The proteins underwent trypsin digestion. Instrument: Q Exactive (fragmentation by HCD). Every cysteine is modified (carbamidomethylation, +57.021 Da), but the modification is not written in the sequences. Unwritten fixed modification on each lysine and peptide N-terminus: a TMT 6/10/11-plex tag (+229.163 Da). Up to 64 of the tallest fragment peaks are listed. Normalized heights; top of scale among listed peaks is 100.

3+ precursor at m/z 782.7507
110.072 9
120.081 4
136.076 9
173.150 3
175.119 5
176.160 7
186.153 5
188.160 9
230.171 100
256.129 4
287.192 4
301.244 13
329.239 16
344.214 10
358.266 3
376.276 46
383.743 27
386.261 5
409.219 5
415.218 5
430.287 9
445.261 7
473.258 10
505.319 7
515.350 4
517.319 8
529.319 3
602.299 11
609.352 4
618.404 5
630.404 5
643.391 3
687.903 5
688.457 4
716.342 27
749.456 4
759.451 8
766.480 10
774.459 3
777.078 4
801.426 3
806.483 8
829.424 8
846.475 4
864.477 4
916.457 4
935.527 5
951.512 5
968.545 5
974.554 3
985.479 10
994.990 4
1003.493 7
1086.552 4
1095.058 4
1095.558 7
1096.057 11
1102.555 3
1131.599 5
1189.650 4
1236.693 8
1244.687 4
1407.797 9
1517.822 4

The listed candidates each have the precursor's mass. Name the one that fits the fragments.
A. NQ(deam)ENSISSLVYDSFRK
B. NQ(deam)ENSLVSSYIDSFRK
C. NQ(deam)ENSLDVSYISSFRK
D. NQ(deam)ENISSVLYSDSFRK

D, NQ(deam)ENISSVLYSDSFRK.

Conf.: 0.90
Lower-ranked matches: N(deam)QENISSVLYSDSFRK (confidence 0.10)
What each peak is (top candidate): 376.28: y1 | 766.48: y4 | 383.74: y4++ | 968.55: y6 | 1131.60: y7 | 1244.69: y8 | 1517.82: y11 | 344.21: b1 | 473.26: b2 | 602.30: b3 | 716.34: b4 | 829.42: b5 | 916.46: b6 | 1003.49: b7 | 1102.56: b8 | 358.27: y1-H2O | 515.35: y2-NH3 | 749.46: y4-NH3 | 864.48: y5-NH3 | 951.51: y6-NH3 | 985.48: b7-H2O | 445.26: a2 | 801.43: a5 | 777.08: parent-NH3+++ | 120.08: imm. F | 136.08: imm. Y | 230.17: cleaved tag